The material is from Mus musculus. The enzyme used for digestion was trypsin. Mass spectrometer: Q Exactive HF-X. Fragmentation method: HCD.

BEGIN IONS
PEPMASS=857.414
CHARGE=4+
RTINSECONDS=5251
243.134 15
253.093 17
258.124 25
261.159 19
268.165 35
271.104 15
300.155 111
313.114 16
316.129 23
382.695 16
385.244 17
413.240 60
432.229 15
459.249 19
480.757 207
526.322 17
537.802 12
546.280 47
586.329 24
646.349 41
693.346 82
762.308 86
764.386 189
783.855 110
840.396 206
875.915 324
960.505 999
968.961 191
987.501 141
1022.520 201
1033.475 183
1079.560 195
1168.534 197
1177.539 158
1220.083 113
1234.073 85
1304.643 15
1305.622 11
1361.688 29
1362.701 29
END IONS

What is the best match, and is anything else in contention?
1) REEMTDDRAWYLIAWENSSIPVAFSHFR [high]

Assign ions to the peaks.
459.249	y3
546.280	y4
693.346	y5
764.386	y6
382.695	y6^2
432.229	y7^2
960.505	y8
480.757	y8^2
1361.688	y12
762.308	b6
783.855	b12^2
840.396	b13^2
875.915	b14^2
968.961	b15^2
1033.475	b16^2
1177.539	b19^2
1234.073	b20^2
1168.534	b19-H2O^2
258.124	int AW
268.165	int PVA
316.129	int WE
1362.701	y12 isotope